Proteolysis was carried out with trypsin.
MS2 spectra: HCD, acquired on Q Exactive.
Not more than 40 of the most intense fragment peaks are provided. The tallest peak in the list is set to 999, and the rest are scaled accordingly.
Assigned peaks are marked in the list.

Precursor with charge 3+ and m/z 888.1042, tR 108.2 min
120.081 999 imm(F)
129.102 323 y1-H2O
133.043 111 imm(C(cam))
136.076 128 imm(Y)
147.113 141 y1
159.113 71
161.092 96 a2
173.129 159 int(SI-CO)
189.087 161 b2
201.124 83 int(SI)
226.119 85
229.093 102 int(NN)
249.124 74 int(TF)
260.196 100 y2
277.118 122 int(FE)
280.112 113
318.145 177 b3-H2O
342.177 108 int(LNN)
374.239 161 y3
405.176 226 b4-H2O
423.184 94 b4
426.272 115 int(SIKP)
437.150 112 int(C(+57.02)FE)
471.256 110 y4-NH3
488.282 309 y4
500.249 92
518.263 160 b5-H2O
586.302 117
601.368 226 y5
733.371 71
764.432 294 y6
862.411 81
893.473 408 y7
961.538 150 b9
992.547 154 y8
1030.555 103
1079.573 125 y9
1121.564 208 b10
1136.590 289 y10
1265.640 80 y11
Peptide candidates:
  STFSIKPTVC(+57.02)FEEGSVEYLNNLK (99%)
Modified residues: carbamidomethylation on C10; Formula: C119H184N28O39S; Precursor error: -3.3 ppm; Intensity explained: 89%; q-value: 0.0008; Measured neutral mass: 2661.291 Da; Residues whose order the peaks leave open: S1-T2, F3-S4, I5-V9, F11-E12